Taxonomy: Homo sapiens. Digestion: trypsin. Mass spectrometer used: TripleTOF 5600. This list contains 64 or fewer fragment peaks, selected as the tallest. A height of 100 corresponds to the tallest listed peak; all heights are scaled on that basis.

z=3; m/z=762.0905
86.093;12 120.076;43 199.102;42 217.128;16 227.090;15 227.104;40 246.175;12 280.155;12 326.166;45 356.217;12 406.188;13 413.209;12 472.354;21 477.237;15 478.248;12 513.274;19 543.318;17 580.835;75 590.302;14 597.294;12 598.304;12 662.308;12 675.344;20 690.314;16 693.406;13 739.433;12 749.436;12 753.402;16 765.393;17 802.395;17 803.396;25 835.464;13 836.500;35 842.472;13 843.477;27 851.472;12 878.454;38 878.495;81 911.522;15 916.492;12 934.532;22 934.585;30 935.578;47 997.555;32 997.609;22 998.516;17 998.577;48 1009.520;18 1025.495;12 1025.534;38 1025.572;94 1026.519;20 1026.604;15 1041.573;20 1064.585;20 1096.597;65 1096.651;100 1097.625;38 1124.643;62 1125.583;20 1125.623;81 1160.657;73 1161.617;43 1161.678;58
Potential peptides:
  NATGPRPALFVPEVSFELLVK [strong, 90%]
Chemical formula: C107H170N26O29
Theoretical neutral mass: 2283.2627 Da
Error: -5.7 ppm
Bond coverage: 5 of 20
Source protein: Dynamin-1-like protein (DNM1L, O00429)
Location: 398-418
Taxon: Homo sapiens
Neutral mass: 2283.250 Da
Annotated peaks: internal ELL = 356.217 | y4 = 472.354 | internal SFEL = 477.237 | b10(2+) = 513.274 | y10(2+) = 580.835 | b8 = 765.393 | b9 = 878.495 | a10 = 997.555 | b10 = 1025.534 | y19-NH3(2+) = 1041.573 | b11 = 1124.643 | y10 = 1160.657